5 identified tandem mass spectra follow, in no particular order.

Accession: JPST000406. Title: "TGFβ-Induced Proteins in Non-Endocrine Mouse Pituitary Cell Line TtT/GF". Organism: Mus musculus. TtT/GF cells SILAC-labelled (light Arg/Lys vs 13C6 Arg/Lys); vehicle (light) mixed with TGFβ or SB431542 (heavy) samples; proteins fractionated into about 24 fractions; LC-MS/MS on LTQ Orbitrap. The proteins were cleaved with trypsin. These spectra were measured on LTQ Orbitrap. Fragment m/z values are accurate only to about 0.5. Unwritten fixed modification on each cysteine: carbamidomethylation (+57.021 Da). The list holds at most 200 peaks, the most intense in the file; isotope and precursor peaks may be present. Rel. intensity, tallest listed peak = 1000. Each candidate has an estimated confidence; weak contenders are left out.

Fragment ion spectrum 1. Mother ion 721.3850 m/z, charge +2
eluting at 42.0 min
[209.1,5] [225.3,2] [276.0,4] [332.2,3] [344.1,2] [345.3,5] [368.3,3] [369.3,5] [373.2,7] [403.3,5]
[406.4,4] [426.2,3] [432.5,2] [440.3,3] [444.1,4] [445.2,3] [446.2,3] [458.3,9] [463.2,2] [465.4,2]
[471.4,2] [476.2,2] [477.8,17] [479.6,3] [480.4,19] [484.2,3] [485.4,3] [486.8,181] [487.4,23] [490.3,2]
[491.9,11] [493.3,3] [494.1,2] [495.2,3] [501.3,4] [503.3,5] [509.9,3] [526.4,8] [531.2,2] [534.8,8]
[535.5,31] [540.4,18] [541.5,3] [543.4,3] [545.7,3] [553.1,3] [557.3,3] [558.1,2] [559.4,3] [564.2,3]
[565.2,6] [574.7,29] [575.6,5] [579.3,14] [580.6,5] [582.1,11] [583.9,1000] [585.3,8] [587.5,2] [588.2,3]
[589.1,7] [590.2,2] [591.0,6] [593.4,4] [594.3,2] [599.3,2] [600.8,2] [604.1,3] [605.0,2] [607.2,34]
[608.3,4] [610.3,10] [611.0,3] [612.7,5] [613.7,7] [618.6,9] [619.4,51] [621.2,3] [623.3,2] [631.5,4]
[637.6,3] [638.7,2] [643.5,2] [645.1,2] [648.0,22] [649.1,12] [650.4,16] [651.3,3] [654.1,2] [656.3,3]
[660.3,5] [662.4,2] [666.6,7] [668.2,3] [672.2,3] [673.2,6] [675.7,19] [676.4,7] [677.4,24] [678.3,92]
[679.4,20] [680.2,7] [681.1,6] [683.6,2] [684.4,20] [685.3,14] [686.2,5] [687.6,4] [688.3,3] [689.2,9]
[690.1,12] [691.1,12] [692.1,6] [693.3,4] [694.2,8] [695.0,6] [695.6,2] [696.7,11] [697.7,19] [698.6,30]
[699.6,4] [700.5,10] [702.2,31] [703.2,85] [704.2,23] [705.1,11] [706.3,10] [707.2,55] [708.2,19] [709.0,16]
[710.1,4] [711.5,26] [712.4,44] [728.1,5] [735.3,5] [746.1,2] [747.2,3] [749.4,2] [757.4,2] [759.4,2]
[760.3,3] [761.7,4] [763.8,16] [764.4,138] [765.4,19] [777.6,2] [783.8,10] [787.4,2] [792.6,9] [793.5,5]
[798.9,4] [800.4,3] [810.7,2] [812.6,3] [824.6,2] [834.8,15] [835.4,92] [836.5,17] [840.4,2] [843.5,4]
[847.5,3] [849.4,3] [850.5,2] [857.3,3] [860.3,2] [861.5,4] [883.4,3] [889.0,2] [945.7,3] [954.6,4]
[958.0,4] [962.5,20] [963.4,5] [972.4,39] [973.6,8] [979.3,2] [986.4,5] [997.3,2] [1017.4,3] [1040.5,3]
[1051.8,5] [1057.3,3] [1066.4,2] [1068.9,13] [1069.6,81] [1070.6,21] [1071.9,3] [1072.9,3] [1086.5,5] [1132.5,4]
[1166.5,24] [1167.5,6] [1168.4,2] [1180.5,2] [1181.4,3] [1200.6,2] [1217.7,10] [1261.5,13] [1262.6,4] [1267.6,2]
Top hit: FGAPPHAGGGIGLER[Label:13C(6)]
Match confidence: 0.99
Marked peaks:
- y10(2+), 486.8
- y11(2+), 535.5
- y12-H2O(2+), 574.7
- y12(2+), 583.9
- b6, 607.2
- b6 13C, 608.3
- y13(2+), 619.4
- y14(2+), 648.0
- b7, 678.3
- b7 13C, 679.4
- prec-H2O(2+), 712.4
- y8, 764.4
- y8 13C, 765.4
- y9, 835.4
- y9 13C, 836.5
- y10, 972.4
- y10 13C, 973.6
- y11, 1069.6
- y11 13C, 1070.6
- y12, 1166.5
- y12 13C, 1167.5

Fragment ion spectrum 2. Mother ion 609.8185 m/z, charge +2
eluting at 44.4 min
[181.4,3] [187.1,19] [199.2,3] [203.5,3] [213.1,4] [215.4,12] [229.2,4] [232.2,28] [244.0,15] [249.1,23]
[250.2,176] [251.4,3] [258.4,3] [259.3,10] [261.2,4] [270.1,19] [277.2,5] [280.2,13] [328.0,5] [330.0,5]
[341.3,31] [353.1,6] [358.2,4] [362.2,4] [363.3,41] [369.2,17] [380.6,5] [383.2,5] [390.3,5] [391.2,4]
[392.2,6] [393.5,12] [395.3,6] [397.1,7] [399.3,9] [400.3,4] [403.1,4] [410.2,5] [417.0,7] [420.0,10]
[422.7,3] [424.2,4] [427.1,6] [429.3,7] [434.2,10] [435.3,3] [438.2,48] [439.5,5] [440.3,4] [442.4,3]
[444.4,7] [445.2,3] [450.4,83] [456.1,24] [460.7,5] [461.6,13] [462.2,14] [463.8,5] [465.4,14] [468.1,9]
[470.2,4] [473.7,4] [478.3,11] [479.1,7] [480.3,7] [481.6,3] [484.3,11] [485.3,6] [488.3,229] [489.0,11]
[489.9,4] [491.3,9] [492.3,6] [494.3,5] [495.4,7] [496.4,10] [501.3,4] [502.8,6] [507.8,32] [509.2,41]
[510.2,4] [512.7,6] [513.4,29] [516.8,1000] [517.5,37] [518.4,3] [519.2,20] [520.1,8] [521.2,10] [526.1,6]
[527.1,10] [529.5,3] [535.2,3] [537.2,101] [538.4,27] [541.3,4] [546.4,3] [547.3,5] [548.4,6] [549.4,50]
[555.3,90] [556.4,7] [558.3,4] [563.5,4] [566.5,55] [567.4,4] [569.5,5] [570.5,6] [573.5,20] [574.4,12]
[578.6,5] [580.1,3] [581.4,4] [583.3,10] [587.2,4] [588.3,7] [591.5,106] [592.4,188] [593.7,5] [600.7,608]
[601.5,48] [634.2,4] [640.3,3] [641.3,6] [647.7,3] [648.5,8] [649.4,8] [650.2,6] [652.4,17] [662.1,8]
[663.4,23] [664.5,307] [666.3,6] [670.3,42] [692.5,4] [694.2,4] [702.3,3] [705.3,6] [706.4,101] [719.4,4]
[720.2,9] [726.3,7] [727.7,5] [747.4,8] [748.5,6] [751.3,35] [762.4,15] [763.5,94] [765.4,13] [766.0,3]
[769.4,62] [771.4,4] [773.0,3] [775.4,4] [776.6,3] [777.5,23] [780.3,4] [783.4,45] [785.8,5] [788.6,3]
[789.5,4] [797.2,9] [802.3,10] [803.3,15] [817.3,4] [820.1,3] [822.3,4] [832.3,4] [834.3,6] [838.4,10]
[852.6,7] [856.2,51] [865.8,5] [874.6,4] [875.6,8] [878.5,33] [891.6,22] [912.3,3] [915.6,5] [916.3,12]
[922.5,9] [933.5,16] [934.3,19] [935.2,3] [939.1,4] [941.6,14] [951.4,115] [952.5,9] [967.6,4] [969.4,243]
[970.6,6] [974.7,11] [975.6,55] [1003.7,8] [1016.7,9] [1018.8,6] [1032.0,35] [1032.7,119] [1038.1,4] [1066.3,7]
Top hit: GEGPDVDVSLPK[Label:13C(6)]
Match confidence: 0.99
Marked peaks:
- y2-H2O, 232.2
- y2, 250.2
- b4, 341.3
- y3, 363.3
- b5-H2O, 438.2
- y4, 450.4
- b5, 456.1
- y9(2+), 488.3
- y10-H2O(2+), 507.8
- y10(2+), 516.8
- b6-H2O, 537.2
- b6-H2O 13C, 538.4
- y5, 549.4
- b6, 555.3
- b6 13C, 556.4
- prec-H2O(2+), 600.7
- y6, 664.5
- b7, 670.3
- b8-H2O, 751.3
- y7, 763.5
- b8, 769.4
- y8, 878.5
- b10-H2O, 951.4
- b10-H2O 13C, 952.5
- b10, 969.4
- b10 13C, 970.6
- y9, 975.6
- y10, 1032.7

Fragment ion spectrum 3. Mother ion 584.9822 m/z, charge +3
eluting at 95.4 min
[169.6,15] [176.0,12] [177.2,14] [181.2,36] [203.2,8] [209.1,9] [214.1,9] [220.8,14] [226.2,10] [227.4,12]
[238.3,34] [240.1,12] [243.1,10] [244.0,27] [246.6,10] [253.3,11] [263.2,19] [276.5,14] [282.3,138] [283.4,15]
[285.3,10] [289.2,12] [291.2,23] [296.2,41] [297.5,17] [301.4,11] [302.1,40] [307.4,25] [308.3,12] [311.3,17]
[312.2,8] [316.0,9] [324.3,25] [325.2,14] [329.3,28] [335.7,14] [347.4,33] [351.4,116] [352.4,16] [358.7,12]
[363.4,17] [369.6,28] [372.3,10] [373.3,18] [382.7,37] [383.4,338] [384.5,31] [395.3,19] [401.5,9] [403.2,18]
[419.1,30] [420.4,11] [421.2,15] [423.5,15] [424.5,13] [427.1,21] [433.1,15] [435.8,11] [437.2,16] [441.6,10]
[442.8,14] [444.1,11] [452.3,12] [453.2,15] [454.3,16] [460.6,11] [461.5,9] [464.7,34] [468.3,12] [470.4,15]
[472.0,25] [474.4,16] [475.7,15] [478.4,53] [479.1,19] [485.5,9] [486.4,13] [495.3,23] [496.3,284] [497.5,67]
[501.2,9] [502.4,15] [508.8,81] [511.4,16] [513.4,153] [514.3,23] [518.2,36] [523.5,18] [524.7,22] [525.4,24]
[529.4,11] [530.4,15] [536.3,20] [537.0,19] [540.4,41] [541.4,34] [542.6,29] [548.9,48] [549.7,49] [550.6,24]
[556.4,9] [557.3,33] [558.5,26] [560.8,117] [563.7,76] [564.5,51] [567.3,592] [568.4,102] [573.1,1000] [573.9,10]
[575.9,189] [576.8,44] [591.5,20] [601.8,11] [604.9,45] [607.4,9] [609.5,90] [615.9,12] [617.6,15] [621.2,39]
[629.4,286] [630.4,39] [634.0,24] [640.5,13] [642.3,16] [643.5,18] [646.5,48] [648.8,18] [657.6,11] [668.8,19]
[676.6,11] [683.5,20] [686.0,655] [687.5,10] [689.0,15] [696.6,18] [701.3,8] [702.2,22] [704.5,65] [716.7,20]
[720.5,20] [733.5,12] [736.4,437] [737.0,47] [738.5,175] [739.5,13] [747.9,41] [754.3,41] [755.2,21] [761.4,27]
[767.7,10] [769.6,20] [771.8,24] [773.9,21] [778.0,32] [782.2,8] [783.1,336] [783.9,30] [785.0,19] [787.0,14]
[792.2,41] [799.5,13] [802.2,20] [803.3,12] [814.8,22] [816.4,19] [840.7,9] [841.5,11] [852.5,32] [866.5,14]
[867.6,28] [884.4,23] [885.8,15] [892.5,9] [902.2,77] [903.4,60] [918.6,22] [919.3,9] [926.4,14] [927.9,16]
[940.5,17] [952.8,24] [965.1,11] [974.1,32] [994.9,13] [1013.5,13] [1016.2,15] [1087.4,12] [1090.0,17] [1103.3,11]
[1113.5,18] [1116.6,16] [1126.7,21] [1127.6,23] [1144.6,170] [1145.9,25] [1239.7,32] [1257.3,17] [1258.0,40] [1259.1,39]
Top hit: GLGTDEDTLIEILTTR[Label:13C(6)]
Match confidence: 0.99
Marked peaks:
- y1, 181.2
- y2, 282.3
- b4, 329.3
- y3, 383.4
- y3 13C, 384.5
- y4, 496.3
- y4 13C, 497.5
- b11(2+), 573.1
- y5, 609.5
- b12(2+), 629.4
- b13(2+), 686.0
- b14(2+), 736.4
- y6, 738.5
- y6 13C, 739.5
- y14-H2O(2+), 783.1
- b11, 1144.6

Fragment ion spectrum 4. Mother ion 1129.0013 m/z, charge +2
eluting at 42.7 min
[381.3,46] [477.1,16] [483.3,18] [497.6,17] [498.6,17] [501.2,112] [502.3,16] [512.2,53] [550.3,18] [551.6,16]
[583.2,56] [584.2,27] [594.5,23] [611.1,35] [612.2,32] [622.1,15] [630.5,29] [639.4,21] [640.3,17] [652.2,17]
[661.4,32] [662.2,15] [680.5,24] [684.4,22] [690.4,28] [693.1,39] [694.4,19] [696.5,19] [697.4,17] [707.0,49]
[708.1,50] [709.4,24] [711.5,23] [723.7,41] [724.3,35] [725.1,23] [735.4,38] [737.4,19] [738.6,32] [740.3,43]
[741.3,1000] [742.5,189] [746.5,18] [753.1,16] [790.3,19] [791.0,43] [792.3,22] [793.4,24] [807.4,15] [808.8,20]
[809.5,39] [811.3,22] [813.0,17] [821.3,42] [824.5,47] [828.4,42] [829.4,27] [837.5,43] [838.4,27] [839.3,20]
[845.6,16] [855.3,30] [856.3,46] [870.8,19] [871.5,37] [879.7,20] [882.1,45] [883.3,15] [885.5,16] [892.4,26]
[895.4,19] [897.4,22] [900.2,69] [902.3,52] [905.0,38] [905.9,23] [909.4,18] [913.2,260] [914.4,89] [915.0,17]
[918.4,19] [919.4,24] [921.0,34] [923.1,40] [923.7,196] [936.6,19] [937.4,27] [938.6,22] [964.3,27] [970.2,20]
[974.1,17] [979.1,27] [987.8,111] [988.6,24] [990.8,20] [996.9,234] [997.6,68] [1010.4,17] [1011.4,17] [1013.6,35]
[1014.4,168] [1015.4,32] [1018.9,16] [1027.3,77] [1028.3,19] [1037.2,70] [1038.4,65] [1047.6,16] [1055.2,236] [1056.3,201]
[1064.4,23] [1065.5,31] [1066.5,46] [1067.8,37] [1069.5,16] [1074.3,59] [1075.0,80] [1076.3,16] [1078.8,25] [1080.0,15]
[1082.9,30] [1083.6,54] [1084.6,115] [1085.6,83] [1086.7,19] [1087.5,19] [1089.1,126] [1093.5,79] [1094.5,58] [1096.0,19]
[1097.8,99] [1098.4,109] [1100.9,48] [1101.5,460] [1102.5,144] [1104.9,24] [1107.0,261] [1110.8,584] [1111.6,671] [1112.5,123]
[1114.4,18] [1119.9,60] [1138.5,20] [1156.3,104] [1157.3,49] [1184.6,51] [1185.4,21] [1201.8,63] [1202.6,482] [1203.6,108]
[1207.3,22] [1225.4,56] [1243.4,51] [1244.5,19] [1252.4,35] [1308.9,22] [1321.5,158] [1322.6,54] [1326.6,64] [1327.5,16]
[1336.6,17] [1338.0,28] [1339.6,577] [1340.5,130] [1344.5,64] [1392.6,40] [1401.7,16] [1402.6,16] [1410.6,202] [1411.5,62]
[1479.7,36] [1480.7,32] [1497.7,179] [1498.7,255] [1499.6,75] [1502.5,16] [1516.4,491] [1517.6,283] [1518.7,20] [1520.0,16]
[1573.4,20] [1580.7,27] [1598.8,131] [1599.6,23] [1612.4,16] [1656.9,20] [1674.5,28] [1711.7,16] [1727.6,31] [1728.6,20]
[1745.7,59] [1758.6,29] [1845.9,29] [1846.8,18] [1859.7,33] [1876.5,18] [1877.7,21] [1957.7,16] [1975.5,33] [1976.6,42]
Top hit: TYFSCTSAHTSTGDGTAMVTR[Label:13C(6)]
Match confidence: 0.99
Marked peaks:
- y3, 381.3
- y4, 512.2
- y5, 583.2
- y5 13C, 584.2
- y6, 684.4
- y7-NH3, 724.3
- y7, 741.3
- y7 13C, 742.5
- y8, 856.3
- y9, 913.2
- y9 13C, 914.4
- y18(2+), 923.7
- y19(2+), 996.9
- y10, 1014.4
- y10 13C, 1015.4
- a9, 1027.3
- b9, 1055.2
- b9 13C, 1056.3
- y11-NH3, 1084.6
- y11-NH3 13C, 1085.6
- y11, 1101.5
- y11 13C, 1102.5
- b10-H2O, 1138.5
- b10, 1156.3
- b10 13C, 1157.3
- y12-H2O, 1184.6
- y12, 1202.6
- y12 13C, 1203.6
- b11-H2O, 1225.4
- b11, 1243.4
- b11 13C, 1244.5
- y13-H2O, 1321.5
- b12-H2O, 1326.6
- b12-H2O 13C, 1327.5
- y13, 1339.6
- y13 13C, 1340.5
- b12, 1344.5
- y14-H2O, 1392.6
- y14, 1410.6
- y14 13C, 1411.5
- y15-H2O, 1479.7
- y15, 1497.7
- b14-H2O, 1498.7
- b14-H2O 13C, 1499.6
- b14, 1516.4
- b14 13C, 1517.6
- b15, 1573.4
- y16-H2O, 1580.7
- y16, 1598.8
- b17-H2O, 1727.6
- b17-H2O 13C, 1728.6
- b17, 1745.7
- y18, 1845.9
- y18 13C, 1846.8

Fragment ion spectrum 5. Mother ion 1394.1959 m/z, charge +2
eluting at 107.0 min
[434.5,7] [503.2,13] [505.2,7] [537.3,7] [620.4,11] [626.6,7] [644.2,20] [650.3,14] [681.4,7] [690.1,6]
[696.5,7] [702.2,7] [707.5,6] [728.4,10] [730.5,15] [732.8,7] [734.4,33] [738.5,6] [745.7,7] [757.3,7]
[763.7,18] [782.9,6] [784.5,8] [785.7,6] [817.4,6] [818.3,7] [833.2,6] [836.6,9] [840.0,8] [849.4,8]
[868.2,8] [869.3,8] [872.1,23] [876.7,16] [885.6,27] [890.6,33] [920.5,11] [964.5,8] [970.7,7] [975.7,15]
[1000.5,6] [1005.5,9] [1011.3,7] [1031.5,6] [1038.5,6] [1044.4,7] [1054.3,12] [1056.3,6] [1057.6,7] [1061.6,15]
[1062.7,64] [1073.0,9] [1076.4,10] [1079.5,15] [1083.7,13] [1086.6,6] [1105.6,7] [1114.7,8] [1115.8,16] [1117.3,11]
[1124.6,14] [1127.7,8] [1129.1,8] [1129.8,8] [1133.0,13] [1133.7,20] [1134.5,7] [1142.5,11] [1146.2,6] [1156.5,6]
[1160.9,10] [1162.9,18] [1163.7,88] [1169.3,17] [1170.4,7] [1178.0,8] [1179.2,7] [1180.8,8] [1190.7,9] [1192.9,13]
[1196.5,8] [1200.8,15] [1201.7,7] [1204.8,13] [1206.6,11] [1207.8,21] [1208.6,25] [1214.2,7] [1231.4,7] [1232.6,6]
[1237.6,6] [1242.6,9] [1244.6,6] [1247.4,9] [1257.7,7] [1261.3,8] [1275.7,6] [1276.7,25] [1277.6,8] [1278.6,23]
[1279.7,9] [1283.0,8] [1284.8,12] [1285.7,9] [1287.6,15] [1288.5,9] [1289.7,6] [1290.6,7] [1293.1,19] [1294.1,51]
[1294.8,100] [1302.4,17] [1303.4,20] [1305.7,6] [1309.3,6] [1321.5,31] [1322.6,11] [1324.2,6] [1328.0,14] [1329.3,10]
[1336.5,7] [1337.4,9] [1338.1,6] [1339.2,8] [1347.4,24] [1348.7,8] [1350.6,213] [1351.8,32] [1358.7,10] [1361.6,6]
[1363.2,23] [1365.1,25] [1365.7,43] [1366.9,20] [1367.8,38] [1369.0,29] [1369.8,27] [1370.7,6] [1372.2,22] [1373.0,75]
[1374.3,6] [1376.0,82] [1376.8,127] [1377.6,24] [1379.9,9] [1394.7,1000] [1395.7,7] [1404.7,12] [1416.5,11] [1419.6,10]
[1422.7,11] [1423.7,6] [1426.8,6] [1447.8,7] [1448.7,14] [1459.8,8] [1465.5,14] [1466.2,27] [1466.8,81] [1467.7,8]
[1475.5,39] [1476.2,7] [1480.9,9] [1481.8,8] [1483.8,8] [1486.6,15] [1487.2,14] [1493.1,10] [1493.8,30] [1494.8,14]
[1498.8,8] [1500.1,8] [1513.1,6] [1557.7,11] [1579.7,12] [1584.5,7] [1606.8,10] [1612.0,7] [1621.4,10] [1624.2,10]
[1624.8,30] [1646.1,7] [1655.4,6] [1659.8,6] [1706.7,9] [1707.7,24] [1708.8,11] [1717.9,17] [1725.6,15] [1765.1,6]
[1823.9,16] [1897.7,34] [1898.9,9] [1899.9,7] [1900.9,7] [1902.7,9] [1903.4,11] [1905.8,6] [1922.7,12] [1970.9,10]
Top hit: IVEFLQSFDEITAMTGDGVNDAPALK[Label:13C(6)]
Match confidence: 0.99
Marked peaks:
- y6, 620.4
- b6, 730.5
- y7, 734.4
- b7, 817.4
- y9, 890.6
- b8, 964.5
- y10, 1005.5
- b9-H2O, 1061.6
- y11, 1062.7
- y12, 1163.7
- b10, 1208.6
- y13-H2O, 1276.7
- y13-H2O 13C, 1277.6
- y13, 1294.8
- b11, 1321.5
- b11 13C, 1322.6
- y14, 1365.7
- y14 13C, 1366.9
- b12-H2O, 1404.7
- y15, 1466.8
- y15 13C, 1467.7
- b13, 1493.8
- b13 13C, 1494.8
- b14, 1624.8
- b15-H2O, 1707.7
- b15-H2O 13C, 1708.8
- y18, 1823.9
- b17, 1897.7
- b17 13C, 1898.9